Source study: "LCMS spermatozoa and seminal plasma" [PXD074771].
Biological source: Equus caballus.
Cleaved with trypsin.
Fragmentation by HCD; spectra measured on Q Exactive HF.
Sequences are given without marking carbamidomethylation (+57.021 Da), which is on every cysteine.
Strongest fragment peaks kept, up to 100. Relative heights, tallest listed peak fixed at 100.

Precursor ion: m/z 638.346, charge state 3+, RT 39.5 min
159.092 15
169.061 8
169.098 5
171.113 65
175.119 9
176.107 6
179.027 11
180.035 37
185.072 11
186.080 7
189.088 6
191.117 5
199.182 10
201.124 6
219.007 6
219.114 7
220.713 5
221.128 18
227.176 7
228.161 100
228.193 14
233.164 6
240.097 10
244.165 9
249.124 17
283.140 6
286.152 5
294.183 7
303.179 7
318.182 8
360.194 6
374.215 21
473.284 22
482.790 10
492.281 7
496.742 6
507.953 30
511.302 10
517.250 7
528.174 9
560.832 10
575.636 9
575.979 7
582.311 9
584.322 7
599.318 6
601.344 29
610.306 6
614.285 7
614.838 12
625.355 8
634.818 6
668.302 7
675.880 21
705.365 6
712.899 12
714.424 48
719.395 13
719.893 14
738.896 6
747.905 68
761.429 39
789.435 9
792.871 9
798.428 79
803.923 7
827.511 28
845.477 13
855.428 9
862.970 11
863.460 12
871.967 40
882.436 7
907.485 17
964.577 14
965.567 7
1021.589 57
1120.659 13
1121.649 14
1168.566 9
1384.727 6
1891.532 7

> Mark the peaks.
175.119,y1+
303.179,y3+
374.215,y4+
473.284,y5+
601.344,y6+
714.424,y7+
827.511,y8+
964.577,y9+
482.790,y9++
1021.589,y10+
511.302,y10++
1120.659,y11+
560.832,y11++
625.355,y12++
675.880,y13++
719.395,y14++
747.905,y15++
798.428,y16++
871.967,y17++
907.485,y18++
171.113,b2+
318.182,b3+
286.152,y3-NH3+
584.322,y6-NH3+
738.896,y15-H2O++
863.460,y17-NH3++
189.088,int. ST
191.117,int. AF-CO
199.182,int. LI-CO
219.114,int. AF
221.128,int. FT-CO
227.176,int. LI
249.124,int. FT
719.893,y14++ isotope

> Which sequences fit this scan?
VAFTGSTEVGHLIQVAAGR
Confidence: 0.99
Also possible: none in contention

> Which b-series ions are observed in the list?
b2 and b3.